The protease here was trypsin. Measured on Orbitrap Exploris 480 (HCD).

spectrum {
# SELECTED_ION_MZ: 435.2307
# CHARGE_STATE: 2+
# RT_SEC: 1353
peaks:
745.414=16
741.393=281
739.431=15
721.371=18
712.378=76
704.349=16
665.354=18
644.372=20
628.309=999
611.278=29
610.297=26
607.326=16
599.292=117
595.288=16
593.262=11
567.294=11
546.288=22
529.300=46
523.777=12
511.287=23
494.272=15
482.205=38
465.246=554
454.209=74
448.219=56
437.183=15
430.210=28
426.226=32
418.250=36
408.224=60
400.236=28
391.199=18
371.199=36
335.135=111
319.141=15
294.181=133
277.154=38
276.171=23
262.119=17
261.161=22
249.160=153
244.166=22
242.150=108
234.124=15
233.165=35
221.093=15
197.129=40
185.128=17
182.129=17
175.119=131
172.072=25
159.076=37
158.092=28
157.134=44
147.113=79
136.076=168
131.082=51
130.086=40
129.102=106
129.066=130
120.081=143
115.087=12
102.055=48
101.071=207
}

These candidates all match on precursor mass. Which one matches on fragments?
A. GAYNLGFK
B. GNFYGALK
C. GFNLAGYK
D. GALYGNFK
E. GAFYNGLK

Choice D, GALYGNFK.

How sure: almost certain
Identified fragments:
628.31 y5
465.25 y4
741.39 y6
101.07 a2
136.08 immonium Y
120.08 immonium F
294.18 y2
129.07 b2
335.14 internal YGN
242.15 b3
129.10 y1-H2O
147.11 y1
408.22 y3
448.22 y4-NH3
157.13 internal AL-CO
130.09 y1-NH3
277.15 y2-NH3
482.21 internal YGNF
371.20 y6^2+
426.23 prec-H2O^2+
611.28 y5-NH3
172.07 internal GN
276.17 y2-H2O
391.20 y3-NH3
185.13 internal AL
262.12 internal NF
221.09 internal YG
319.14 internal GNF
234.12 internal NF-CO